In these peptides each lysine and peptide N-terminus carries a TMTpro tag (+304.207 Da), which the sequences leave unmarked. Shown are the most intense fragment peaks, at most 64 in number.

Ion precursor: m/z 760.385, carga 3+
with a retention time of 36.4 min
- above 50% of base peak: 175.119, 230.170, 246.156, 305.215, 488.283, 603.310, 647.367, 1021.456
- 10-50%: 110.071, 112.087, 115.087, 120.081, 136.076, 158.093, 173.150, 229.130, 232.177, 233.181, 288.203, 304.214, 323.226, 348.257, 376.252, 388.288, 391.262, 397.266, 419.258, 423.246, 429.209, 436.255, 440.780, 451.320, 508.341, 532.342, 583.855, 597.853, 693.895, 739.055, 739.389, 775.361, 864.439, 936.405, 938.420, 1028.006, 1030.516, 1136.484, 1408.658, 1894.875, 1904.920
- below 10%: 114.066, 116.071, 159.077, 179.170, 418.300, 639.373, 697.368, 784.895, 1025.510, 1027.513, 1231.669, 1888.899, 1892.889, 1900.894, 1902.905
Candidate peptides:
1. NLDKDM(+15.99)YGDDLEAR (prob. 99%)
Modified residues: oxidation on M6 | Formula: C84[13C]14H157N21[15N]4O34S | Calculated monoisotopic mass: 2278.1397 Da | Explained intensity: 55% | Bond coverage: 10 of 13 | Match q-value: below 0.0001 | Organism: Homo sapiens | Measured neutral mass: 2278.133 Da
Peak labels: 112.087 Imm-R-NH3, 136.076 Imm-Y, 158.093 y1-NH3, 175.119 y1, 229.130 y2-NH3, 246.156 y2, 305.215 whole tag, 391.262 a1, 419.258 b1, 488.283 y4, 532.342 b2, 597.853 b5++, 603.310 y5, 647.367 b3, 739.055 prec-CH4SO+++, 739.389 prec-CH4SO+++ isotope, 775.361 y7, 938.420 y8, 1021.456 y9-CH4SO, 1136.484 y10-CH4SO

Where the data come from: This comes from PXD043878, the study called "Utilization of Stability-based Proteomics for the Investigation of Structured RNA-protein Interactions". Organism of origin: Homo sapiens. LNCaP nuclear lysates treated with RNA ligands; SPROX, TPP or triple helix pulldown; iFASP digestion, TMT 16-plex labelling, offline C18 cleanup; LC-MS/MS on Orbitrap Exploris 480. Sample conditions: strain: LNCaP; material: nuclear lysate. Digestion: trypsin. MS instrument: Orbitrap Exploris 480 | fragmentation: HCD.